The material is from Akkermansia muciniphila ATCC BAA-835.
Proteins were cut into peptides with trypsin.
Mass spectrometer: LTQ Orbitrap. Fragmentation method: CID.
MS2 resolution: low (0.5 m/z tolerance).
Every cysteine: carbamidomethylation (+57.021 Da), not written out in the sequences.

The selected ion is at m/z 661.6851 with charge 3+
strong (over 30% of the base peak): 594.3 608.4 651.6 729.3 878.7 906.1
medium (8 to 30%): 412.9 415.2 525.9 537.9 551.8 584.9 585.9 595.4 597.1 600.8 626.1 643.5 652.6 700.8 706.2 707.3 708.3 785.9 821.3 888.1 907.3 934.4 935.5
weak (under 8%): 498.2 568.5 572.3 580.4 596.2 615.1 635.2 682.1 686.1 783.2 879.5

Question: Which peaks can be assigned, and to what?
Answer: 572.3 = y10(2+), 600.8 = y11(2+), 651.6 = y12(2+), 700.8 = y13(2+), 729.3 = y14(2+), 785.9 = y15(2+), 821.3 = y16(2+), 878.7 = y17(2+), 935.5 = y18(2+)

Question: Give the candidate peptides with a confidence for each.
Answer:
1) ILDAIGVTGGTNVQFAHNR (confidence 99%)

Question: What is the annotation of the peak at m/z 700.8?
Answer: The peak at m/z 700.8 belongs to y13(2+), i.e. the last 13 residues (VTGGTNVQFAHNR), charge 2+.

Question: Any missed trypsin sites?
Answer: Zero missed sites.

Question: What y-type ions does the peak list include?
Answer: y10, y11, y12, y13, y14, y15, y16, y17 and y18.

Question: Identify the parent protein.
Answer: Carbamoyl phosphate synthase large chain (carB_2, A0A6N2T1A2), residues 271 to 289 (not unique: other genes encoding it, 1).